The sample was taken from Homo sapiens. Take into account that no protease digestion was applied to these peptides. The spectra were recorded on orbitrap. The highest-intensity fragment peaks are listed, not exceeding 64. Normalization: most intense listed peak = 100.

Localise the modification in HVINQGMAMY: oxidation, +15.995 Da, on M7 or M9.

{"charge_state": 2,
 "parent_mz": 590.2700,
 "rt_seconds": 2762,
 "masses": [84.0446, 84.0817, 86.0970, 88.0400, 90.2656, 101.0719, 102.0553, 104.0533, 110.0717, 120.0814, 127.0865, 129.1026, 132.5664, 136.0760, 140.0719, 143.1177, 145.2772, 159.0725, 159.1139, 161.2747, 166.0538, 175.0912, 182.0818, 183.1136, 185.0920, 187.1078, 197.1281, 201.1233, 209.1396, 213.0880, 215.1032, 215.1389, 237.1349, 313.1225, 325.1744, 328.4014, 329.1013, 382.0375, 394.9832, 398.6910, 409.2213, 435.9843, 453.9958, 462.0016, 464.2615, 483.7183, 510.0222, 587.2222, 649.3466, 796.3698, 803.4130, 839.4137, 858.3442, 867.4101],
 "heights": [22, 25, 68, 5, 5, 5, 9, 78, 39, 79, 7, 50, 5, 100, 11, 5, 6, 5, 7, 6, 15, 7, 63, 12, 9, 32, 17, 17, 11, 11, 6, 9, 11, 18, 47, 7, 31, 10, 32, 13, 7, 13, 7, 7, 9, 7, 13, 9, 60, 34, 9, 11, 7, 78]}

HVINQGM[+15.9949]AMY, with M7 as the site. The site that agrees with y2 at 313.1225, b7 at 796.3698 and b8 at 867.4101 is M7 and not M9.

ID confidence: 0.99
Annotated peaks: Imm-Q-NH3 84.04, Imm-L/I 86.10, Imm-Q 101.07, Imm-M 104.05, Imm-H 110.07, Imm-Y 136.08, y1 182.08, a2 209.14, b2 237.13, y2 313.12, b6 2+ 325.17, b7 2+ 398.69, b4 464.26, b6 649.35, b7 796.37, b8-CH4SO 803.41, a8 839.41, b8 867.41